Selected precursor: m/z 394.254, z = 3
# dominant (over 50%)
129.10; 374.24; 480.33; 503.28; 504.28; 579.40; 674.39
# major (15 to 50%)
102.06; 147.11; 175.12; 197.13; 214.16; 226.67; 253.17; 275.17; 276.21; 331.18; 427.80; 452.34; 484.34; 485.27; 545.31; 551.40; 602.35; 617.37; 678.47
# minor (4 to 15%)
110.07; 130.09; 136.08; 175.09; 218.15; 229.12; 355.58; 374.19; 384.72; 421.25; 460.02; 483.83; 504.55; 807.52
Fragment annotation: y1 +K 147.11; y2 +A 218.15; y3 +G 275.17; y4 +V 374.24; y5 +E 503.28; y6 +V 602.35; b4 480.33; b5 +V 579.40; b6 +V 678.47; b7 +E 807.52; y1-H2O 129.10; y1-NH3 130.09; y5-H2O 485.27; b2-NH3 253.17; b3-H2O++ 175.12; a4 452.34; a5 551.40; int(VE) 229.12; E immonium 102.06
Suggested sequence: LRPLVVEVGAK - almost certain, 99%
Source protein: Large ribosomal subunit protein bL9 (rplI, A0A8S0Y1P9)
Organism: Acididesulfobacillus acetoxydans
Residues the ladder does not order: L1-L4

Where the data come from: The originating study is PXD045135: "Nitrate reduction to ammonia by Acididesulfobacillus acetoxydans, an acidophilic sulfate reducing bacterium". The sample analysed here came from Acididesulfobacillus acetoxydans. Sample conditions: strain: DSM 29876; material: cells; medium: anoxic basal medium with glycerol and yeast extract; time: mid-exponential phase; treatment: sulfate as electron acceptor (20 mM sulfate). Digestion enzyme: trypsin. The instrument was Orbitrap Exploris 480, and the fragmentation method was HCD.